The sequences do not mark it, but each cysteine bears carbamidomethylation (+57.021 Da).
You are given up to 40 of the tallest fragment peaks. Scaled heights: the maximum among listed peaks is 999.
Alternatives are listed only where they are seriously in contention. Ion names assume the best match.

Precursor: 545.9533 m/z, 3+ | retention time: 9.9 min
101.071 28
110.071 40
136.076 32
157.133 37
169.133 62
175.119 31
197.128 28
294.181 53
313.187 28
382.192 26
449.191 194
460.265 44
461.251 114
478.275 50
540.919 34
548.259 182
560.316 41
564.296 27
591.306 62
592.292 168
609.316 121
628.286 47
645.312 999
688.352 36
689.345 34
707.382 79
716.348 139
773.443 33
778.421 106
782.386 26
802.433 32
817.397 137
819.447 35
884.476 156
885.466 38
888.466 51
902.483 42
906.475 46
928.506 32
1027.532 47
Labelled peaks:
a1: 101.071
immonium H: 110.071
internal-PV-CO: 169.133
y1: 175.119
internal-PV: 197.128
internal-LHM: 382.192
y3: 449.191
b4-H2O: 460.265
b4-NH3: 461.251
b4: 478.275
y4: 548.259
b5-H2O: 591.306
b5-NH3: 592.292
b5: 609.316
y5-NH3: 628.286
y5: 645.312
b6-H2O: 688.352
b6-NH3: 689.345
y6: 716.348
b7-NH3: 802.433
y7: 817.397
b7: 819.447
b8-H2O: 902.483
y9: 1027.532
Proposed sequence: QVLHMPLTAPVCNR
Chance of being right: 99%
Molecular formula: C70H118N22O19S2 | Theoretical neutral mass: 1634.8385 Da | Mass error: -0.3 ppm | Bond coverage: 8 of 13 | Observed mass: 1634.838 Da | Residues the ladder does not order: Q1-H4, P6-L7, C12-N13

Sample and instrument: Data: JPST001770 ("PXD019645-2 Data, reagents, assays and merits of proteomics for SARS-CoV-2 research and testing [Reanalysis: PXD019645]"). The digestion used trypsin. Acquisition was done on Orbitrap Fusion Lumos.